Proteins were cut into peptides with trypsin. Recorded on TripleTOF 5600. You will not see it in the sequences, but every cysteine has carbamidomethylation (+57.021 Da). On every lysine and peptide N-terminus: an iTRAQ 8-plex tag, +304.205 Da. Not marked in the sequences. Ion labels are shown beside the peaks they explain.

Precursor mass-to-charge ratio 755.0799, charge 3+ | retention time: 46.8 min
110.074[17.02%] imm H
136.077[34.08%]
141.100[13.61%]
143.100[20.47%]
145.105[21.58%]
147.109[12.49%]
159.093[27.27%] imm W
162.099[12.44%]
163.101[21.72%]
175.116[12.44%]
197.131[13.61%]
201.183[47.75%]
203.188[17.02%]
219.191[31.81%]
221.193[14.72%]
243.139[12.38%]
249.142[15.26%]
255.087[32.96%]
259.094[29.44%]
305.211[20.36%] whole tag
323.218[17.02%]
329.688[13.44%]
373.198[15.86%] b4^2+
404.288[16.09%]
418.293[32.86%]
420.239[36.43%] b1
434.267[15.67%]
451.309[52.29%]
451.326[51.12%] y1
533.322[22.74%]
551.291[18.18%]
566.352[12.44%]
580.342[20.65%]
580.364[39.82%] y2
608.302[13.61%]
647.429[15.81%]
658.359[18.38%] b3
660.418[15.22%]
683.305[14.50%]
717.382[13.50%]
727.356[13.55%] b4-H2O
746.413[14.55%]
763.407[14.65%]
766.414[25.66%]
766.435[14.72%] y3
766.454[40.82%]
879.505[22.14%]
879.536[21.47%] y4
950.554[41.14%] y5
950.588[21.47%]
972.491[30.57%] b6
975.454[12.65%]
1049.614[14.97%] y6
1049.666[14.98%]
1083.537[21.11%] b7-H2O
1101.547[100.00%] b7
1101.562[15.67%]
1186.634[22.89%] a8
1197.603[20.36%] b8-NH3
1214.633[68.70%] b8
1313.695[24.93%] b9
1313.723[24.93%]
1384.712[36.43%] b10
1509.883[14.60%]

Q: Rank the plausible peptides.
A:
1. N(+0.98)THSLNELVALWEK (prob. 0.99)

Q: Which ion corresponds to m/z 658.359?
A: The peak at m/z 658.359 is b3: the first 3 residues (NTH), charge 1+.

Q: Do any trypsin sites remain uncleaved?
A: None present.

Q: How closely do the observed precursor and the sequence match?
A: From the calculated m/z, 755.0896, an error of -12.8 ppm follows.